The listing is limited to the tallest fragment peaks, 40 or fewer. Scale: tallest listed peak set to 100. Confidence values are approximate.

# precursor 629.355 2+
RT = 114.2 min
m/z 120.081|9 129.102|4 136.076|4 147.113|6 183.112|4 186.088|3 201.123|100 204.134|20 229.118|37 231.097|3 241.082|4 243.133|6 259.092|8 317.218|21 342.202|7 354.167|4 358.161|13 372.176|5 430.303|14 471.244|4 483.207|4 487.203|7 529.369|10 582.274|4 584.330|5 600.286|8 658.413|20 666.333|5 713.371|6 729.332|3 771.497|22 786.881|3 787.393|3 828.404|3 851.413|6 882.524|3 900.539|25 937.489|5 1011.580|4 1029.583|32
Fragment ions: 201.12 a2; 229.12 b2; 1029.58 y9; 900.54 y8; 771.50 y7; 317.22 y3; 658.41 y6; 204.13 y2; 430.30 y4; 358.16 b3; 529.37 y5; 259.09 internal EE; 600.29 b5; 487.20 b4; 342.20 internal LEV; 243.13 internal LE; 147.11 y1; 372.18 internal LEE; 354.17 internal LEE-H2O; 471.24 internal ELEV; 1011.58 y9-H2O; 241.08 internal EE-H2O; 129.10 y1-H2O; 582.27 b5-H2O; 231.10 internal EE-CO; 882.52 y8-H2O; 729.33 b6; 828.40 b7
First choice: DLEELEVILGK (99%)
Formula: C56H96N12O20
Share of listed intensity explained: 88%
Backbone bonds with an ion: 9 of 10
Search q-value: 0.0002
Protein: Regulator of microtubule dynamics protein 3 (Rmdn3, Q66H15)
Organism: Rattus norvegicus
Observed mass: 1256.695 Da
Residues the ladder does not order: D1-L2

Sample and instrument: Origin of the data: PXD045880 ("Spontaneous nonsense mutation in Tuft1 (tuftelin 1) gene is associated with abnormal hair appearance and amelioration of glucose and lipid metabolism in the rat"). The sample was obtained from Rattus norvegicus. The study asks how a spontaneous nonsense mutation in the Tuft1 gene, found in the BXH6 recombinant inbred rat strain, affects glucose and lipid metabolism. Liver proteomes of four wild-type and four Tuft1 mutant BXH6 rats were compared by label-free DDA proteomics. Experimental condition: strain: BXH6 recombinant inbred; material: liver; genotype: Tuft1 nonsense mutant. Digestion was done with trypsin. Acquired on Orbitrap Exploris 480 with HCD.